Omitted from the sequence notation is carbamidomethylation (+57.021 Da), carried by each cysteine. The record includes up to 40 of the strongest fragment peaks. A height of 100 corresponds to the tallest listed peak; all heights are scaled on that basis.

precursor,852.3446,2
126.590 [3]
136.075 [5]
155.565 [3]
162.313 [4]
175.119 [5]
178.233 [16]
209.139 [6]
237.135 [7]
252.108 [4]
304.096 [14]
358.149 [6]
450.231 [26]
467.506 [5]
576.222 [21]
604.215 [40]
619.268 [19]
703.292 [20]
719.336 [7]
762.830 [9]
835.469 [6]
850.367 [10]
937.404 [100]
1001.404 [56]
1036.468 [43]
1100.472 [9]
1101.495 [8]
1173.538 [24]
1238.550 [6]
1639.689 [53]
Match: DMGYHVSMM[Oxidation]ADSTSR (confidence 0.50) / DMGYHVSM[Oxidation]MADSTSR (confidence 0.40)
Precursor neutral mass: 1702.675 Da
What each peak is (first sequence):
- 937.404: y9-CH4SO
- 1001.404: y9
- 1036.468: y10-CH4SO
- 604.215: b5
- 450.231: y4
- 1173.538: y11-CH4SO
- 576.222: a5
- 703.292: b6
- 619.268: y11 2+
- 304.096: b3
- 850.367: y8-CH4SO
- 1100.472: y10
- 719.336: y7-CH4SO
- 358.149: int. GYH
- 136.075: imm Y
- 175.119: y1

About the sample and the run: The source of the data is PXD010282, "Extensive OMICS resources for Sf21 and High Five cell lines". Organisms in this study: Spodoptera frugiperda and Trichoplusia ni. Conditions of this sample: strain: High Five; material: cells; extract: tryptic peptides, high pH reversed-phase prefractionated; method: MaxQuant Andromeda peak list, HCD FTMS. The digesting enzyme was trypsin. These are deconvoluted peaks, so an ion of higher charge, the precursor included, can appear at its 1+ m/z.